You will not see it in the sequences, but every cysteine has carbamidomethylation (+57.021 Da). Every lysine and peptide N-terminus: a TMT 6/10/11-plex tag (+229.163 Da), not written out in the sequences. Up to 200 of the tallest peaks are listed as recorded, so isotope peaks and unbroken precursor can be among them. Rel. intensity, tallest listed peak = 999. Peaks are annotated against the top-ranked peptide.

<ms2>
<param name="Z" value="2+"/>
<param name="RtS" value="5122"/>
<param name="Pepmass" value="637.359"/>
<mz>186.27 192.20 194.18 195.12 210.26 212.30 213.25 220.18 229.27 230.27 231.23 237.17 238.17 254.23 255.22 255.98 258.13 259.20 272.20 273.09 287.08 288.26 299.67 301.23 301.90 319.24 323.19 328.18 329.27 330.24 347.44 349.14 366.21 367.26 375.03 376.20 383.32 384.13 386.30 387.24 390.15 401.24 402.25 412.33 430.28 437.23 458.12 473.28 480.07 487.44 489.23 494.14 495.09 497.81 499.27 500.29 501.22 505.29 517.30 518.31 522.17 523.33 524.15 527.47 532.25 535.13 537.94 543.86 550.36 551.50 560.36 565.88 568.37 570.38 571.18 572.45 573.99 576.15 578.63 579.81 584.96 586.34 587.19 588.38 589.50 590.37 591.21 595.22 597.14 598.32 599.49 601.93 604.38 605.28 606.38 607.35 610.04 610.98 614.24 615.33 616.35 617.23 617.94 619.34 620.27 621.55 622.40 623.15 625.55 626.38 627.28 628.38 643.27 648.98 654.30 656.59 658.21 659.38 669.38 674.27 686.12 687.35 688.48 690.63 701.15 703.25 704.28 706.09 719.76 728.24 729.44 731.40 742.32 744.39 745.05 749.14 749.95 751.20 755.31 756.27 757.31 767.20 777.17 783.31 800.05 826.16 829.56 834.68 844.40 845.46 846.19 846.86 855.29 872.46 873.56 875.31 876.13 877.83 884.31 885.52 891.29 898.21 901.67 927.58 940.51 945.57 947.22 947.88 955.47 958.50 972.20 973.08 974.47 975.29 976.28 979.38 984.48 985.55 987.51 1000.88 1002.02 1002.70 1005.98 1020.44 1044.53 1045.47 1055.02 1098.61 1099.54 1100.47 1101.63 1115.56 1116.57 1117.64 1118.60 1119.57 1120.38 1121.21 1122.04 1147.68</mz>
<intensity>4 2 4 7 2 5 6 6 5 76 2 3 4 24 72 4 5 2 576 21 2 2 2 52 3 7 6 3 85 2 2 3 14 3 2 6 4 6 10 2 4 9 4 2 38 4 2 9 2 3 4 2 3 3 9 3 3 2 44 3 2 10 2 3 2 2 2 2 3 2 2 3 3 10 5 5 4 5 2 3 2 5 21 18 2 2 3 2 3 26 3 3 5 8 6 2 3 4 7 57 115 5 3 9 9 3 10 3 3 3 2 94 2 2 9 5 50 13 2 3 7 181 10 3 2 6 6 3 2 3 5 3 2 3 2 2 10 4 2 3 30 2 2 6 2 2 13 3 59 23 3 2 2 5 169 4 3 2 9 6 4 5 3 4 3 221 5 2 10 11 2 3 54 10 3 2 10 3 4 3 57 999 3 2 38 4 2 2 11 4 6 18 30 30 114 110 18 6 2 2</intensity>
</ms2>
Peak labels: 272.20 y2, 587.19 y4, 658.21 y5, 757.31 y6, 844.40 y7, 945.57 y8, 329.27 b1, 430.28 b2, 517.30 b3, 616.35 b4, 687.35 b5, 873.56 b6, 1002.70 b7, 254.23 y2-H2O, 255.22 y2-NH3, 598.32 b4-H2O, 301.23 a1, 974.47 a7, 628.38 prec-H2O++, 518.31 b3 M+1, 599.49 b4-H2O M+1, 617.23 b4 M+1, 659.38 y5 M+1, 688.48 b5 M+1
Ranked matches:
1) VTSVAWEPR 99%
Modified residues: only the fixed ones; Calculated monoisotopic mass: 1272.7029 Da; Share of listed intensity explained: 70%; Cleavages seen: 7 of 8; Taxon: Paratrimastix pyriformis

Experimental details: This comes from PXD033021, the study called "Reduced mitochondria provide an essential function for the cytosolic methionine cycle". Origin (species): Paratrimastix pyriformis. Sample conditions: material: cells; tmt channels: differential centrifugation subcellular fractions (LOPIT). Protease used: trypsin. The fragmentation method was CID, and the measurements were made on Orbitrap Fusion. The fragment scans are low resolution (about ±0.5 m/z).